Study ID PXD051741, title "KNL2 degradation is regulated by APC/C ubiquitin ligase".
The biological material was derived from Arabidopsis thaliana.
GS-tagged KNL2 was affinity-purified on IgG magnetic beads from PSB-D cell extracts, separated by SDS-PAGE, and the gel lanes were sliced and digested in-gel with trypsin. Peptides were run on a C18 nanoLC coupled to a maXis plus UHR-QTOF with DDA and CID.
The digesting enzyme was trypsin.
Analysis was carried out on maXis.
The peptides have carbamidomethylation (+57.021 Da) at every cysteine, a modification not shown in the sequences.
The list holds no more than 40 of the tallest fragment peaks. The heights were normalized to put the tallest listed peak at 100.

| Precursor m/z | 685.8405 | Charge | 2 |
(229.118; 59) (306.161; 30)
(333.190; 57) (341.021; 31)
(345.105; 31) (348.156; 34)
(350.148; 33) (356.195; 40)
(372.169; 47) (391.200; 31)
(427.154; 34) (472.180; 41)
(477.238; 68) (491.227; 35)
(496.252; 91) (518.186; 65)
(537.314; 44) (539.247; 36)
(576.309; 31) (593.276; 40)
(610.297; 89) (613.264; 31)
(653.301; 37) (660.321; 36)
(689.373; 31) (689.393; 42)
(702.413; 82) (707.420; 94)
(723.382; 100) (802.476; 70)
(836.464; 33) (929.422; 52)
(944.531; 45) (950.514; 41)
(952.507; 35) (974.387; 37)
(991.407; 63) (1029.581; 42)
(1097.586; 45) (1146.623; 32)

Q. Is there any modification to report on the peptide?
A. No modifications to list.

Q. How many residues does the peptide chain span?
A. It contains 11 residues.

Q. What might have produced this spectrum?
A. SGEFNILNYWK
Probability correct: 0.99

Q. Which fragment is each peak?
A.
y5 723.382
y3 496.252
y4 610.297
b5-17 518.186
y2 333.190
y8 1097.586
y7 950.514
y4-17 593.276
y6 836.464
LNY internal 391.200

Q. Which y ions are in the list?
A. y2, y3, y4, y5, y6, y7 and y8.

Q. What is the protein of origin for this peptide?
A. BED-type domain-containing protein (AXX17_At3g15430, A0A178VM53), residues 581 to 591 (shared; other genes: 2).

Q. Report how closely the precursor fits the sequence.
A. The mass error is -0.1 ppm, as the calculated m/z is 685.8406.